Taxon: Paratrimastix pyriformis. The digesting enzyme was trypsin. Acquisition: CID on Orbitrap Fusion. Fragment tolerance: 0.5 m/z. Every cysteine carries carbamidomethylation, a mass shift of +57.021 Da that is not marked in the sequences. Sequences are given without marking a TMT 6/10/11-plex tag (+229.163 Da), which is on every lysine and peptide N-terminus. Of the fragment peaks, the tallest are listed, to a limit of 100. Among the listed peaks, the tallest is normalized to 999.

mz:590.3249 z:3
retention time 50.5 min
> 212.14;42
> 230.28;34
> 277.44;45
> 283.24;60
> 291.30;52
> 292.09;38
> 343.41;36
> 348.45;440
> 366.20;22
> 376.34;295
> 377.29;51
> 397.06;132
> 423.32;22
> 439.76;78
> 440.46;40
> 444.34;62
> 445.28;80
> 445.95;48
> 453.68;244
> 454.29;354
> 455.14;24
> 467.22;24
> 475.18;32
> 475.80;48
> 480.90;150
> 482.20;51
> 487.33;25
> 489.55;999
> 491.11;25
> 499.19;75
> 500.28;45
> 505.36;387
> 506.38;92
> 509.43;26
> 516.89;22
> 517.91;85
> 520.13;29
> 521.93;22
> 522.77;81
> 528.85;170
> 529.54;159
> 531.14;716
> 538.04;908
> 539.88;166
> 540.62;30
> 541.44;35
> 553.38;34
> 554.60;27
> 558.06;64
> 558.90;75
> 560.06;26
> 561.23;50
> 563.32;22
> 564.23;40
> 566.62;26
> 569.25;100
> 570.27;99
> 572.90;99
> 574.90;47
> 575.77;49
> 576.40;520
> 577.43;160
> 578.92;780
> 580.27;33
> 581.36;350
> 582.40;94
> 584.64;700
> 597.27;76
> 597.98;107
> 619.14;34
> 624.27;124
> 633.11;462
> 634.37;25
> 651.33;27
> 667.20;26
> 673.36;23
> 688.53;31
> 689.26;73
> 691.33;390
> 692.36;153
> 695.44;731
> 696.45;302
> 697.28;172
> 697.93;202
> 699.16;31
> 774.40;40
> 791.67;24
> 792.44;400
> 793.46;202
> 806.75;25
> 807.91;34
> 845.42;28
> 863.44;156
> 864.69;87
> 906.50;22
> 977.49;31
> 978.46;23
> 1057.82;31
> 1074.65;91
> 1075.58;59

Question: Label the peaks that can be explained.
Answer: y1 +K at 376.34 | y2 +E at 505.36 | y3 +A at 576.40 | y4 +D at 691.33 | y6 +AT at 863.44 | y8 +PN at 1074.65 | y8++ at 538.04 | b1 +L at 343.41 | b2 +T at 444.34 | b3 +H at 581.36 | b4 +N at 695.44 | b4++ at 348.45 | b6 +PN at 906.50 | b6++ at 453.68 | b8++ +AT at 539.88 | b10++ +DA at 633.11 | y2-H2O at 487.33 | y4-H2O at 673.36 | y8-H2O++ at 528.85 | b3-H2O at 563.32 | a3 at 553.38 | b5++ or y5++ at 397.06 | y7++ or b7++ at 489.55 | b10-NH3++ or b10-H2O++ at 624.27 | y5 or b5 at 792.44 | p-H2O+++ at 584.64 | y1 M+1 at 377.29 | y2 M+1 at 506.38 | y3 M+1 at 577.43 | b3 M+1 at 582.40 | y4 M+1 at 692.36 | b4 M+1 at 696.45 | y8 M+1 at 1075.58

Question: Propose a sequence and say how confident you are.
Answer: LTHNPNATDAEK - confident

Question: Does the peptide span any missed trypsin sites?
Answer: None.

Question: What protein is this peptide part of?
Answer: Charged multivesicular body protein 6 (PAPYR_4089, A0ABQ8UKF6), residues 106 to 117.

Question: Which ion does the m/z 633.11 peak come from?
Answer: That peak, m/z 633.11, is b10++: the first 10 residues (LTHNPNATDA), charge 2+.